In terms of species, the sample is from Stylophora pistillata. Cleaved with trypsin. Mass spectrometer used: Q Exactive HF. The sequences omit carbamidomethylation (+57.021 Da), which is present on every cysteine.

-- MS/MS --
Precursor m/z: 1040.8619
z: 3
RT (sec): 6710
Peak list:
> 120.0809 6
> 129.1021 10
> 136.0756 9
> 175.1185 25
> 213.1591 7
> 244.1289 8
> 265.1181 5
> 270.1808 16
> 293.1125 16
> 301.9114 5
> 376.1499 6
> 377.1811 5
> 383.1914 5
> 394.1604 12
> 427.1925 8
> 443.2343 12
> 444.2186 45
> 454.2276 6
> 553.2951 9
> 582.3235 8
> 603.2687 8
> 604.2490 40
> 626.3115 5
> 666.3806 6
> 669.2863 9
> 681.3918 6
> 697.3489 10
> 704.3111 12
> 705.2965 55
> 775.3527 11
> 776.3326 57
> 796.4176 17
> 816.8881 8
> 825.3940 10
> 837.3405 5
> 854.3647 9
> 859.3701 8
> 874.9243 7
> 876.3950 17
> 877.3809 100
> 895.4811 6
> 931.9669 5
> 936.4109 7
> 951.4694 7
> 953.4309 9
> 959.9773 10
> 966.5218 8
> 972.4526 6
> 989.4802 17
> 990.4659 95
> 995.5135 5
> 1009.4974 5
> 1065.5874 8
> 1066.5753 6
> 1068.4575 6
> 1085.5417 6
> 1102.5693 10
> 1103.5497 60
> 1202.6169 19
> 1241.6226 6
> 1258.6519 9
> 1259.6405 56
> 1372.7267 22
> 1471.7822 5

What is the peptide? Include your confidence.
YETFQNAVDKPDGLAVLGVLITATCPGN[Deamidated]R
Probability correct: 95%
Could also be: none

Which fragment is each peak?
- imm(F), 120.0809
- imm(Y), 136.0756
- y1, 175.1185
- internal VL, 213.1591
- internal DK, 244.1289
- a2, 265.1181
- internal VLG, 270.1808
- b2, 293.1125
- b3-H2O, 376.1499
- internal TFQ, 377.1811
- internal PDGL, 383.1914
- b3, 394.1604
- y4-NH3, 427.1925
- y4, 444.2186
- internal PDGLA, 454.2276
- internal PDGLAV, 553.2951
- y5, 604.2490
- b5, 669.2863
- y6, 705.2965
- y7, 776.3326
- b15++, 825.3940
- b7-NH3, 837.3405
- b7, 854.3647
- y8-H2O, 859.3701
- b16++, 874.9243
- y8, 877.3809
- b8-NH3, 936.4109
- b18-NH3++, 951.4694
- b8, 953.4309
- b18++, 959.9773
- y9-H2O, 972.4526
- y9, 990.4659
- b9, 1068.4575
- y10-H2O, 1085.5417
- y10, 1103.5497
- y11, 1202.6169
- y12-H2O, 1241.6226
- y12, 1259.6405
- y13, 1372.7267
- y14, 1471.7822

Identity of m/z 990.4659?
That's y9 at m/z 990.4659, in other words the last 9 residues (ITATCPGNR), charge 1+.

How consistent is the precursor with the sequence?
The deviation from the calculated m/z of 1040.8605 is +1.3 ppm.